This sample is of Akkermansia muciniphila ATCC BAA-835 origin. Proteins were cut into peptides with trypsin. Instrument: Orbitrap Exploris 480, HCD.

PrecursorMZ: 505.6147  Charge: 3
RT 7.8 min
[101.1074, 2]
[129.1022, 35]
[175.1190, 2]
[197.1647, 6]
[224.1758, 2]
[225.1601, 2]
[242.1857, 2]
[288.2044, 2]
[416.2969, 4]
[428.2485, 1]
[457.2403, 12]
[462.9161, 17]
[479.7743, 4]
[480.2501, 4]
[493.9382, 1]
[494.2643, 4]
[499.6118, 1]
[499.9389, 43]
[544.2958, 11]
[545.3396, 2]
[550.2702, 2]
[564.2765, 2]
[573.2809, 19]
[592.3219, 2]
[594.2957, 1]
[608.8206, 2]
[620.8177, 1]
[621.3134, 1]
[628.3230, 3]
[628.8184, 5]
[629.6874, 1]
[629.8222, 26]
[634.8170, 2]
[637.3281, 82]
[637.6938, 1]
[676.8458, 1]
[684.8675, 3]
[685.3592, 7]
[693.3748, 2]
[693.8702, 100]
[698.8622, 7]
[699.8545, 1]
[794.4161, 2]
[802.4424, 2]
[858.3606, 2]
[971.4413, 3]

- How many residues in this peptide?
  Its length is 12 residues.

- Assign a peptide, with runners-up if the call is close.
  1) KLGEERQEELRK, 99%

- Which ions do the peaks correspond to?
  * 101.1074 = a(1)
* 129.1022 = y(1)-H2O
* 224.1758 = b(2)-H2O
* 225.1601 = b(2)-NH3
* 242.1857 = b(2)
* 416.2969 = y(3)
* 428.2485 = b(4)
* 462.9161 = y(11)+++
* 479.7743 = y(7)++
* 499.6118 = prec-H2O+++
* 499.9389 = prec-NH3+++
* 544.2958 = y(8)++
* 545.3396 = y(4)
* 550.2702 = b(9)++
* 608.8206 = y(9)++
* 628.3230 = y(10)-H2O++
* 628.8184 = y(10)-NH3++
* 637.3281 = y(10)++
* 684.8675 = b(11)++
* 685.3592 = y(11)-NH3++
* 693.8702 = y(11)++
* 802.4424 = y(6)
Probable second peptide in the scan: THNVAAQTTTMGKR (3+), giving y(1) 175.1190, y(5) 592.3219, b(6) 594.2957, y(6) 693.3748, y(7) 794.4161